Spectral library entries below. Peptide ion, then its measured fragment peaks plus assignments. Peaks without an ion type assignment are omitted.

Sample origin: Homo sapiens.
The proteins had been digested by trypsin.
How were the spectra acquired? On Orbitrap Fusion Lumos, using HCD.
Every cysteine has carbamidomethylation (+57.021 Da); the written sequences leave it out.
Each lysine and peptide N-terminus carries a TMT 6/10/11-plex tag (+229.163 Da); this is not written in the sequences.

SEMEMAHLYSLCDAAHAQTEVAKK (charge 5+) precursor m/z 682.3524
110.071 90 H immonium
136.076 9 Y immonium
201.123 11 internal-SL
209.103 13 internal-AH
223.156 8 internal-HL-CO
230.171 18 cleaved tag
251.151 8 internal-HL
376.277 9 y1
452.324 10 y4 2+
490.634 16 y9 3+
490.967 17 y9 3+ 13C
516.845 15 y5 2+
523.236 58 b7 2+
567.369 30 y6 2+
577.282 8 b3
579.778 20 b8 2+
622.392 7 y7-H2O 2+
622.887 12 y7-NH3 2+
629.677 8 y13 3+
630.011 11 y13 3+ 13C
631.394 51 y7 2+
661.311 12 b9 2+
666.916 69 y8 2+
695.821 11 b10-H2O 2+
696.378 16 y15 3+
696.715 26 y15 3+ 13C
704.825 9 b10 2+
705.328 10 b10 2+ 13C
706.328 40 b4
735.445 33 y9 2+
750.736 27 y16 3+
751.071 48 y16 3+ 13C
770.963 11 y10 2+
771.464 14 y10 2+ 13C
788.430 14 y17 3+
806.477 8 y11 2+
837.367 45 b5
880.412 8 a6
898.897 19 b13 2+
899.395 26 b13 2+ 13C
908.404 100 b6
934.414 15 b14 2+
944.013 13 y13 2+
Estimated confidence: almost certain

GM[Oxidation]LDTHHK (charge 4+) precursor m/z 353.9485
110.071 52 H immonium
230.170 100 cleaved tag
257.171 14 y2 2+
259.197 8 a1
287.192 53 b1
325.700 5 y3 2+
358.265 2 y1-H2O
370.229 6 b2-CH4SO
376.227 3 y4 2+
376.276 51 y1
433.739 2 y5 2+
434.228 12 b2
513.334 27 y2
598.338 5 b4-CH4SO
699.387 3 b5-CH4SO
Estimated confidence: almost certain

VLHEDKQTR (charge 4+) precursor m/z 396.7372
110.071 100 H immonium
158.092 6 y1-NH3
175.119 17 y1
230.170 57 cleaved tag
239.113 2 internal-HE-CO
251.150 2 internal-LH
259.140 3 y2-NH3
267.109 2 internal-HE
276.166 4 y2
290.195 9 b3 2+
301.244 32 a1
329.239 90 b1
354.717 3 b4 2+
381.245 30 y4 2+
381.542 10 y7 3+
387.199 3 y3-NH3
392.485 2 parent-NH3 4+
394.242 2 b6 3+
404.225 5 y3
412.230 6 b5 2+
414.328 12 a2
430.246 3 y5-NH3 2+
438.759 25 y5 2+
442.322 92 b2
473.293 4 internal-DK
486.324 3 internal-KQ
494.273 10 y6-H2O 2+
503.280 49 y6 2+
551.386 4 a3
571.808 12 y7 2+
579.380 6 b3
584.323 2 internal-EDK-H2O
601.349 4 internal-DKQ
602.337 5 internal-EDK
628.349 4 y8 2+
730.391 4 internal-EDKQ
Estimated confidence: almost certain

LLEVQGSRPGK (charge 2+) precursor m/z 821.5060
230.170 100 cleaved tag
315.259 27 a1
343.254 55 b1
376.274 11 y1
456.339 31 b2
530.349 36 y3
556.834 10 b8 2+
585.381 49 b3
684.450 16 b4
812.498 19 b5
812.996 61 parent-NH3 2+
830.499 9 y6
941.536 10 y7-NH3
956.560 6 b7
958.565 12 y7
1057.631 24 y8
1112.652 7 b8
1186.669 13 y9
1299.758 27 y10
Estimated confidence: almost certain